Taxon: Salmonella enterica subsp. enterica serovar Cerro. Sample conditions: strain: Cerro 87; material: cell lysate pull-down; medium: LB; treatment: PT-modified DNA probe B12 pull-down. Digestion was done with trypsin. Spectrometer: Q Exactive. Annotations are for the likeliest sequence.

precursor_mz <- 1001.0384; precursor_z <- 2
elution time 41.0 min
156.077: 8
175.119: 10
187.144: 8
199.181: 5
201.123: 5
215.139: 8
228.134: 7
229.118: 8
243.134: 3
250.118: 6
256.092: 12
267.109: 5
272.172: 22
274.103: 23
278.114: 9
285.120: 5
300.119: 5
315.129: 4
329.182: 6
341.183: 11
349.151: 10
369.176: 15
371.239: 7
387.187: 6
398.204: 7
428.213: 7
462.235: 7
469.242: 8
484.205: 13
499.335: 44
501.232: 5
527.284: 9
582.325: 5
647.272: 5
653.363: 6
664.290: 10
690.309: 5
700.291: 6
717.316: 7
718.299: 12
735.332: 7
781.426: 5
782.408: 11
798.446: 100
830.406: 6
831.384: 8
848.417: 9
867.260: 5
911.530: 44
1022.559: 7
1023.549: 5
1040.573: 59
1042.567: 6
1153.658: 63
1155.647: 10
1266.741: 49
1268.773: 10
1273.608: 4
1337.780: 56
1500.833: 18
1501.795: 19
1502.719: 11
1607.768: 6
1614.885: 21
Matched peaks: 175.119 [y1 +R] | 272.172 [y2 +P] | 371.239 [y3 +V] | 499.335 [y4 +K] | 798.446 [y7 +PSD] | 911.530 [y8 +I] | 1040.573 [y9 +E] | 1153.658 [y10 +L] | 1266.741 [y11 +L] | 1337.780 [y12 +A] | 1500.833 [y13 +Y] | 1614.885 [y14 +N] | 274.103 [b3 +GDT] | 387.187 [b4 +I] | 501.232 [b5 +N] | 664.290 [b6 +Y] | 735.332 [b7 +A] | 848.417 [b8 +L] | 781.426 [y7-NH3] | 1022.559 [y9-H2O] | 1023.549 [y9-NH3] | 256.092 [b3-H2O] | 369.176 [b4-H2O] | 484.205 [b5-NH3] | 647.272 [b6-NH3] | 717.316 [b7-H2O] | 718.299 [b7-NH3] | 830.406 [b8-H2O] | 831.384 [b8-NH3] | 187.144 [int TI-CO] | 215.139 [int TI] | 228.134 [int IN] | 243.134 [int LE] | 250.118 [int NY-CO] | 278.114 [int NY] | 300.119 [int PSD] | 329.182 [int TIN] | 349.151 [int NYA] | 428.213 [int PSDK] | 462.235 [int INYA] | 527.284 [int PSDKV]
Best hit: GDTINYALLEIPSDKVPR [0.99]
Mods: none; Precursor mass error: +2.2 ppm; Cleavages seen: 13 of 17; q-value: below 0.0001